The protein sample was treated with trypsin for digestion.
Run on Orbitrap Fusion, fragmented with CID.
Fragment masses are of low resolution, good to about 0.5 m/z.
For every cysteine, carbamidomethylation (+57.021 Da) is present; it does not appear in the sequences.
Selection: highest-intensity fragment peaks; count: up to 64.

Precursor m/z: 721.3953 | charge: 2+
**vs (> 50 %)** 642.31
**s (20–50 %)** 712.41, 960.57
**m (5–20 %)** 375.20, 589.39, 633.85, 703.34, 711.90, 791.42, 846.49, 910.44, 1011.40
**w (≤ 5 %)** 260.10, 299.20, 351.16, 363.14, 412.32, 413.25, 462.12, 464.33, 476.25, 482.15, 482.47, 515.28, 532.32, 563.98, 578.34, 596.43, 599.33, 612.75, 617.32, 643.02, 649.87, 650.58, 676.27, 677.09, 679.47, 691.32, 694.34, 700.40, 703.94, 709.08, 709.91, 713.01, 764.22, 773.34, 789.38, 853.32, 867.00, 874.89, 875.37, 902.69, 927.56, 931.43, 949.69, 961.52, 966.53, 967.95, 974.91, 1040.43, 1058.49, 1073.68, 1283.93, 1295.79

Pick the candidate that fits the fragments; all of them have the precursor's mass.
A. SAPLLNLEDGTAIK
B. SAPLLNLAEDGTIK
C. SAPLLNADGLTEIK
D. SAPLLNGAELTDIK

D, that is, SAPLLNGAELTDIK. Tally of matched b and y ions: 10 for A, 10 for B, 9 for C and 15 for D.

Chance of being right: 99%
Explained peaks:
ion	m/z
y3+	375.20
y4+	476.25
y5+	589.39
y7+	789.38
y8+	846.49
y9+	960.57
y10+	1073.68
y12++	642.31
b5+	482.47
b6+	596.43
b10+	966.53
b13+	1295.79
y6-H2O+	700.40
b4-H2O+	351.16
b5-H2O+	464.33
b6-H2O+	578.34
p-H2O++	712.41
y9+ isotope	961.52